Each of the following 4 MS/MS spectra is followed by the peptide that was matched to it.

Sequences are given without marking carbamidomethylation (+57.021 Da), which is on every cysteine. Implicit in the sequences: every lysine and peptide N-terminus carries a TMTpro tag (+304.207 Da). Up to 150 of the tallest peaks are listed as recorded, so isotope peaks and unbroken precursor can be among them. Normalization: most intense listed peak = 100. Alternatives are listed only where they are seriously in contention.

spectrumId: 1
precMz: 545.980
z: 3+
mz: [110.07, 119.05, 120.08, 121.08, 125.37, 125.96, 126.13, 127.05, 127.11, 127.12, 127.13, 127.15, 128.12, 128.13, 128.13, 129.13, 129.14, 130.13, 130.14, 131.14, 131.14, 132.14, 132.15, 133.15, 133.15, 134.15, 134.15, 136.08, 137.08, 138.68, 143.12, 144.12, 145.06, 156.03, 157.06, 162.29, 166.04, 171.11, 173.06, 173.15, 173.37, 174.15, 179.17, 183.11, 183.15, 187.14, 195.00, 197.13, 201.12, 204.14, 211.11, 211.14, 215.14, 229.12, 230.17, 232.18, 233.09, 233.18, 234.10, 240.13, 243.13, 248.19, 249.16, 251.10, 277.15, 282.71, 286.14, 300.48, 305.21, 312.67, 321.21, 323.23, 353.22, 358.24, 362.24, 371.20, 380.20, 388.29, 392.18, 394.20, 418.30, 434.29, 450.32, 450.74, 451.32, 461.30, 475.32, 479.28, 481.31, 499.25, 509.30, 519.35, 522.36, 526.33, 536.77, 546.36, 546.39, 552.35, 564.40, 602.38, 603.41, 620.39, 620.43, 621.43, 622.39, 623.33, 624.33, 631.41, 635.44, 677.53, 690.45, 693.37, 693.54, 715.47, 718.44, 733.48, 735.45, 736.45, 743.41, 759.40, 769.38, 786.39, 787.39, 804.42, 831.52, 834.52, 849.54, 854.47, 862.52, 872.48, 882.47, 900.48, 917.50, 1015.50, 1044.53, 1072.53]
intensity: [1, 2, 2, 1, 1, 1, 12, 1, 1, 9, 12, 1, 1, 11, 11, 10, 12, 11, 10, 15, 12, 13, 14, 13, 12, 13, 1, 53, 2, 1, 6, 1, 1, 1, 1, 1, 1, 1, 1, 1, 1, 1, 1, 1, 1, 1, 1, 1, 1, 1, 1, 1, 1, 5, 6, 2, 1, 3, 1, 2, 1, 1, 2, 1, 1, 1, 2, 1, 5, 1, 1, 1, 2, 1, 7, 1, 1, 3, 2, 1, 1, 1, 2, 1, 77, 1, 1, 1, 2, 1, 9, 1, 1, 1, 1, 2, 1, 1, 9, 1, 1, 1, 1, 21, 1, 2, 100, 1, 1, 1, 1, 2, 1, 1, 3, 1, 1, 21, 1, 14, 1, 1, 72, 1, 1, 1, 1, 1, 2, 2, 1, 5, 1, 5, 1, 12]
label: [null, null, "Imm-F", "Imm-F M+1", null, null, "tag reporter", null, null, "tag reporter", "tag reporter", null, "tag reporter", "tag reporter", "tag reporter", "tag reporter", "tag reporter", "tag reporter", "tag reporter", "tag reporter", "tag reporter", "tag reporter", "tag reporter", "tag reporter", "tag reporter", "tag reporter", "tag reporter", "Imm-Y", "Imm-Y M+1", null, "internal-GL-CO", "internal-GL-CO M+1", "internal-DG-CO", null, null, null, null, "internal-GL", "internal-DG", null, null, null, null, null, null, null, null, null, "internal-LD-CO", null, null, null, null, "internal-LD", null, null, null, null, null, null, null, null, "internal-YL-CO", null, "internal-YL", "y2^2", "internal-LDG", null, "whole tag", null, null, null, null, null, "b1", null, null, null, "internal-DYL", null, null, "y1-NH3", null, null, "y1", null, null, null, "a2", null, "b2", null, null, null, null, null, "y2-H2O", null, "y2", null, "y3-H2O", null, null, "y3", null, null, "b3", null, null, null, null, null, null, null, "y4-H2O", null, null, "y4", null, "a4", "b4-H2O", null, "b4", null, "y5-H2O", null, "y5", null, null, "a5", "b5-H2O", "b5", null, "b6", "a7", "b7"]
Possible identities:
* GFDYLDGLK [very high, 99%]
Modifications: only the fixed ones; Molecular formula: C64[13C]14H120N12[15N]4O21; Theoretical neutral mass: 1634.9165 Da; Protein match: ATP synthase subunit s, mitochondrial (ATP5S, A0A9F3VZ85); Protein positions: 101-109

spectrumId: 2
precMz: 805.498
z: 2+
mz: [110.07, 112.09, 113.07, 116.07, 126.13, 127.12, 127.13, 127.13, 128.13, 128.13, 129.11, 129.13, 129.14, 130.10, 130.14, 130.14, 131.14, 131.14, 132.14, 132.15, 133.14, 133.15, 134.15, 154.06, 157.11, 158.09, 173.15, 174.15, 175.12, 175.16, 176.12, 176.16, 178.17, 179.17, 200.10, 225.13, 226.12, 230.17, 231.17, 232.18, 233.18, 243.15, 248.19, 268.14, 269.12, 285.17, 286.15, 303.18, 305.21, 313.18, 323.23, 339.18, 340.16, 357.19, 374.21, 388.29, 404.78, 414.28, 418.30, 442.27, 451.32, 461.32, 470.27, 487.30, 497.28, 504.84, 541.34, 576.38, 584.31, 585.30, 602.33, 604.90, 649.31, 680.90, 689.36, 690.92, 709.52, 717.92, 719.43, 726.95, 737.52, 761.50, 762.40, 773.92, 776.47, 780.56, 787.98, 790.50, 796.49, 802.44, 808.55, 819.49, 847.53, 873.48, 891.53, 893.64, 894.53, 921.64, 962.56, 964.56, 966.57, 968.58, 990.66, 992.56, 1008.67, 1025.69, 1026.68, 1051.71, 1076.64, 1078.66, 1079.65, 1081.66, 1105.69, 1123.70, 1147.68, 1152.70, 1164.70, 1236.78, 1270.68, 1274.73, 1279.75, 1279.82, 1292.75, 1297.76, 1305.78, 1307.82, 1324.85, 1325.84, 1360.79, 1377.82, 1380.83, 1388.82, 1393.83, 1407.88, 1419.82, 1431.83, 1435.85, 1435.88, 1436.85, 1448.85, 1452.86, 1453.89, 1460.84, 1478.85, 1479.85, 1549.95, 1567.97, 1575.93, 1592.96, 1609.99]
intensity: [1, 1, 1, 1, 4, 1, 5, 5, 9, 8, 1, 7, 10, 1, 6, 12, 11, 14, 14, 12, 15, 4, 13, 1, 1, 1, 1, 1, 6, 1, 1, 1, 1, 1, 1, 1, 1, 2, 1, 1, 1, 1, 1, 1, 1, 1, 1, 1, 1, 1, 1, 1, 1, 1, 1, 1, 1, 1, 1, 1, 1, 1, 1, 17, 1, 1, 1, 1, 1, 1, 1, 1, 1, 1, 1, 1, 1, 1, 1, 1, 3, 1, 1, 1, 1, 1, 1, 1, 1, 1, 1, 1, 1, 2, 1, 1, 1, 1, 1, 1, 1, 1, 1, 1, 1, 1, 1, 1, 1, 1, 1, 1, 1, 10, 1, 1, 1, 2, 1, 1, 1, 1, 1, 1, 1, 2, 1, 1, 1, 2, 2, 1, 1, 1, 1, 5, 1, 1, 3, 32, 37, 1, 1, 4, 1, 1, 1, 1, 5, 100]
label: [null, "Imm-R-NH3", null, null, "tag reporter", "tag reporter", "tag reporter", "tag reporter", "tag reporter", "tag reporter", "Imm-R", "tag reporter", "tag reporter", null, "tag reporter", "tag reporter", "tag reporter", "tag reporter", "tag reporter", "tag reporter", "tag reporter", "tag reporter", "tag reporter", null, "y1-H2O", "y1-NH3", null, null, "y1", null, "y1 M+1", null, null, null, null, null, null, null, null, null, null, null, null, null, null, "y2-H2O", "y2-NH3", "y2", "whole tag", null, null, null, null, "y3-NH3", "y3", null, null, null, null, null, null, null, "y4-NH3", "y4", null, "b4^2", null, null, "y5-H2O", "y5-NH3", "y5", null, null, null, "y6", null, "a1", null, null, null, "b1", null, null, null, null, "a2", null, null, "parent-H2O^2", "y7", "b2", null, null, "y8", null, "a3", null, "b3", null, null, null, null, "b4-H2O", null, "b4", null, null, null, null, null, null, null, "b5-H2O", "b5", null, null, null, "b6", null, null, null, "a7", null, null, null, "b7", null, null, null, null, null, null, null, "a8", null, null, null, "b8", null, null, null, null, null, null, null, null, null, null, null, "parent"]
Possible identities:
* KALSDIAQR [very high, 99%]
Modifications: only the fixed ones; Molecular formula: C58[13C]14H126N16[15N]4O20; Theoretical neutral mass: 1608.9808 Da; Protein match: Fructose-bisphosphate aldolase (ALDOC, A0A9F2RCU9); Protein positions: 23-31

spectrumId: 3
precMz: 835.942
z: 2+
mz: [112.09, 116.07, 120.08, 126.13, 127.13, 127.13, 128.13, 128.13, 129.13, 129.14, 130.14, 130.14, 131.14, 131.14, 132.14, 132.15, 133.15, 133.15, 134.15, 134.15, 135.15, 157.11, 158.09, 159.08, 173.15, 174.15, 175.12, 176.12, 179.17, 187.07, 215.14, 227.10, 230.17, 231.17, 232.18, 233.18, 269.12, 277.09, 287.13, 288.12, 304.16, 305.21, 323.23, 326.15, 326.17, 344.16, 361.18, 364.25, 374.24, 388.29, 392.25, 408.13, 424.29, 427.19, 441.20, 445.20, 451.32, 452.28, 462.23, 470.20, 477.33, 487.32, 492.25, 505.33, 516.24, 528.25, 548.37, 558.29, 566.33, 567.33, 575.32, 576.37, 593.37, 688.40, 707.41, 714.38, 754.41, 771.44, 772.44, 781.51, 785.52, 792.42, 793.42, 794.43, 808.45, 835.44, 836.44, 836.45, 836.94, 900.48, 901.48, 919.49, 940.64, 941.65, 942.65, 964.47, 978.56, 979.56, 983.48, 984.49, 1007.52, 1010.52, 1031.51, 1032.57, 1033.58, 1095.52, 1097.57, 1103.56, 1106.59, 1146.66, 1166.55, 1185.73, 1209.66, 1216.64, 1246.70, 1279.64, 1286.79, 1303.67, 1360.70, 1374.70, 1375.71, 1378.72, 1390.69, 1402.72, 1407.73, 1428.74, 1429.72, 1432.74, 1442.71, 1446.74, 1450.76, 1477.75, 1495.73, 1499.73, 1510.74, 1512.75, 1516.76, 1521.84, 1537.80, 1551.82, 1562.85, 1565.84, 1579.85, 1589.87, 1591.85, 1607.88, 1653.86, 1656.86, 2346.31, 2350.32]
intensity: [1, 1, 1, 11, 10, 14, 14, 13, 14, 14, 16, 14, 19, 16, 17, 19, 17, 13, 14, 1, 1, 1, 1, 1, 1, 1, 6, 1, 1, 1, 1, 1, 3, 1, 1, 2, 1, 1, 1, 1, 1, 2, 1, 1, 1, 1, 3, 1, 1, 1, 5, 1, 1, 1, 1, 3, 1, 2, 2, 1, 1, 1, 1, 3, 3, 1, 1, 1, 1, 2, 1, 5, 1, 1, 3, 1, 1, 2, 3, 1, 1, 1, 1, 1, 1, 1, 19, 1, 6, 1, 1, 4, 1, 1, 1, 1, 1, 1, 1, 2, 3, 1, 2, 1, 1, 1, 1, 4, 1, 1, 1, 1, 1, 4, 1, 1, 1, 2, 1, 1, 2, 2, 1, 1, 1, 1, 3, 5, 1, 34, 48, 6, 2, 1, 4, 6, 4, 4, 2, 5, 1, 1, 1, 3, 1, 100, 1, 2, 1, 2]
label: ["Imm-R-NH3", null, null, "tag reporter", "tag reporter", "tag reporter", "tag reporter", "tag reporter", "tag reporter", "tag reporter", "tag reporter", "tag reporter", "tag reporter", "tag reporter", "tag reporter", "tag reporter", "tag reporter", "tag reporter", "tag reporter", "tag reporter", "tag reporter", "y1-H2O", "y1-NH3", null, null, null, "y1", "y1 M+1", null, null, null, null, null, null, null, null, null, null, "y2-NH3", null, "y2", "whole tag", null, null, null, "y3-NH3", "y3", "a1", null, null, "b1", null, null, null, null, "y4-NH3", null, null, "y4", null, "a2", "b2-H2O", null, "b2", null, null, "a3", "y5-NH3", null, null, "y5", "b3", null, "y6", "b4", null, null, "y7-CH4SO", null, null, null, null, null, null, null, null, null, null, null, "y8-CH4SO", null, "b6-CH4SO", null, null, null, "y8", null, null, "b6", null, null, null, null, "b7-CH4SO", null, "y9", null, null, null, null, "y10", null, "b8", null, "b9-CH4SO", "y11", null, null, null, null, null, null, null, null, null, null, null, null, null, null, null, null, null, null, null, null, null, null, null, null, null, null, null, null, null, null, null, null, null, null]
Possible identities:
* SLAMEM(+15.99)ILTGER [high, 85%]
* other [very low, 15%]
Modifications: oxidation on M6; Molecular formula: C64[13C]7H124N16[15N]2O23S2; Theoretical neutral mass: 1669.8704 Da; Protein match: Enoyl-CoA hydratase, mitochondrial (ECHS1, A0A9F2Q4D5); Protein positions: 159-170

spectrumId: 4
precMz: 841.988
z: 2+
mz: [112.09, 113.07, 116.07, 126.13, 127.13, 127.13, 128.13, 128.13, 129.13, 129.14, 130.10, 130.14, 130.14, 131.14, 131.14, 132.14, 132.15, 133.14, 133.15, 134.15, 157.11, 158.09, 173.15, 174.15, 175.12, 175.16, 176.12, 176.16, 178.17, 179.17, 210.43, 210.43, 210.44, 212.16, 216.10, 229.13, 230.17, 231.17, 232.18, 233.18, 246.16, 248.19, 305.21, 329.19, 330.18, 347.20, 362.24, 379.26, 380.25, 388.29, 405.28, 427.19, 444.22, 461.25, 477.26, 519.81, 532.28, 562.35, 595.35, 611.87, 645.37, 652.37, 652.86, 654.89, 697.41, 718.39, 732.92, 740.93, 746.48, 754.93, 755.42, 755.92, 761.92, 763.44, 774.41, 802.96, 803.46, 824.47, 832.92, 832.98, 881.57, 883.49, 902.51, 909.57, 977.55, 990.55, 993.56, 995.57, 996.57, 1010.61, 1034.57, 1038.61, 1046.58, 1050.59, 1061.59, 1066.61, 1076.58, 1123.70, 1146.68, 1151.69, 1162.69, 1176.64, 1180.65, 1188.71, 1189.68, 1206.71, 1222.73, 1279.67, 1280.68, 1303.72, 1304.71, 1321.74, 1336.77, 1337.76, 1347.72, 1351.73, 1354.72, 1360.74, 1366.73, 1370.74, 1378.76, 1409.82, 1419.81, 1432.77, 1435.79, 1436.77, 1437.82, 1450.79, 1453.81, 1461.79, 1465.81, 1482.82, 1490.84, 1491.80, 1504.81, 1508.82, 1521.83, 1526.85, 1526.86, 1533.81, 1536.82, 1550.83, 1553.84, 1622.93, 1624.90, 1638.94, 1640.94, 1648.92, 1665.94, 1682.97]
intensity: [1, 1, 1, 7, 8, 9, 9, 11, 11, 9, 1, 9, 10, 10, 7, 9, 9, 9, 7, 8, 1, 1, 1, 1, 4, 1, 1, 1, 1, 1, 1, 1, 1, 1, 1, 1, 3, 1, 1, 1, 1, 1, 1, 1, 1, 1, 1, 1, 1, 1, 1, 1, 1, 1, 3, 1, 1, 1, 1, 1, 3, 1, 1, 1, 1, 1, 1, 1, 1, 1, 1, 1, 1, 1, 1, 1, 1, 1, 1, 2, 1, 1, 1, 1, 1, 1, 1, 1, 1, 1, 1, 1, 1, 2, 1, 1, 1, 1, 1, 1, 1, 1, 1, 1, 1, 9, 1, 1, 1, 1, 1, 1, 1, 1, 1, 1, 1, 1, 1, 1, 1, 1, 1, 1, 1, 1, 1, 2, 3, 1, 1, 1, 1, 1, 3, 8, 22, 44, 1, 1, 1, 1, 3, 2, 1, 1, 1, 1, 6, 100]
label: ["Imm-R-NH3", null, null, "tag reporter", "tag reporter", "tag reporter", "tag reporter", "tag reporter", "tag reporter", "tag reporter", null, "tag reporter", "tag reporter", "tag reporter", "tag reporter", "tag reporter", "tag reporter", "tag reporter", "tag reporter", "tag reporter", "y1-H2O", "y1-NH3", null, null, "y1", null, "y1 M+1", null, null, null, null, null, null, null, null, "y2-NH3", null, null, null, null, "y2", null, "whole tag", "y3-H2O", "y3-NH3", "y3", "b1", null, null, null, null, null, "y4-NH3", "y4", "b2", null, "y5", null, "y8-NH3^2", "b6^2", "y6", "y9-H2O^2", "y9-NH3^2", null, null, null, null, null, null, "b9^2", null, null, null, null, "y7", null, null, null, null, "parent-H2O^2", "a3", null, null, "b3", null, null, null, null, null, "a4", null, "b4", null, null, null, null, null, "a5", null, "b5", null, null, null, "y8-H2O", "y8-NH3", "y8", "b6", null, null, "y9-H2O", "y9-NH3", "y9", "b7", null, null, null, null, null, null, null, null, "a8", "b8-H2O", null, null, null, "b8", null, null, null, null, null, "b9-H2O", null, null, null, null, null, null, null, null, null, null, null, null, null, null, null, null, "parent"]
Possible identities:
* GDKELANTAR [high, 90%]
Modifications: only the fixed ones; Molecular formula: C59[13C]14H125N17[15N]4O23; Theoretical neutral mass: 1681.9608 Da; Protein match: Titin (TTN, A0A9F5I8Y1); Protein positions: 21874-21883

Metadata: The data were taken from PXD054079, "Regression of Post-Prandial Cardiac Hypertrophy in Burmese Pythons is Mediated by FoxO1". The material is from Python bivittatus. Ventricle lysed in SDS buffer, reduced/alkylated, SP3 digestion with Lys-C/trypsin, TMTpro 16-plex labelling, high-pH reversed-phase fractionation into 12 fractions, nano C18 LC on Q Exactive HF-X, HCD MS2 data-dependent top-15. Peptides were generated by digestion with trypsin. Acquired on Q Exactive HF-X. Multiply charged fragments may be listed at their singly charged m/z, since the data were charge-deconvoluted.